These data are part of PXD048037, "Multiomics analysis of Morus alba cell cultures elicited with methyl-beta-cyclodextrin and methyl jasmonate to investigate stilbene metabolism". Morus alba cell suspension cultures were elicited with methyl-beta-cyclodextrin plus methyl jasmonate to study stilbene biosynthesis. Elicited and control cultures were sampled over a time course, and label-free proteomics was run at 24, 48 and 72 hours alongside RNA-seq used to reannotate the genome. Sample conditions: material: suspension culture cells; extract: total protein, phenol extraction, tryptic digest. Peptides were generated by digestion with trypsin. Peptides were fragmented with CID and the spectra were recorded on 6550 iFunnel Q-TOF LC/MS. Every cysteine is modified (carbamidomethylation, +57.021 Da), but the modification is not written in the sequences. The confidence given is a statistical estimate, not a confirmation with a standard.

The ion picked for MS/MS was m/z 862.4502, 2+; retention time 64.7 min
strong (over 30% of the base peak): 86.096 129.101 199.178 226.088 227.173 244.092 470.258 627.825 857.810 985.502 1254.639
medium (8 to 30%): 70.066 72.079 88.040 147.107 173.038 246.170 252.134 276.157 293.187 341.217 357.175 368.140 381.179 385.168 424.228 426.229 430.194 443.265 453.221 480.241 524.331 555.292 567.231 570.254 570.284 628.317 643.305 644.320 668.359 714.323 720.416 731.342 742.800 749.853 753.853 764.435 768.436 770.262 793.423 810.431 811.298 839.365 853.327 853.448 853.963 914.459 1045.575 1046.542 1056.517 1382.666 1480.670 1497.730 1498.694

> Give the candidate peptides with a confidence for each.
IINEPTAASLAYGFEK
Confidence in the match: 0.99

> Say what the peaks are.
ion	m/z
a2	199.178
b4	470.258
y12	1254.639
immonium L/I	86.096
b2	227.173
y1-H2O	129.101
NE internal	244.092
y9	985.502
y12++	627.825
b3	341.217
p-H2O++	853.448
y4	480.241
y5	643.305
y8	914.459
y2	276.157
immonium P	70.066
INE internal	357.175
b8-NH3	793.423
y11-H2O++	570.284
b6	668.359
y14	1497.730
b8	810.431
y10	1056.517
y14-NH3	1480.670

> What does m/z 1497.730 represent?
mz=1497.730; ion=y14; description=the last 14 residues (NEPTAASLAYGFEK), charge 1+

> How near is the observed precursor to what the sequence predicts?
The calculated value is m/z 862.4487, and the resulting error is +1.7 ppm.

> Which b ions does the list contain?
b2, b3, b4, b6 and b8.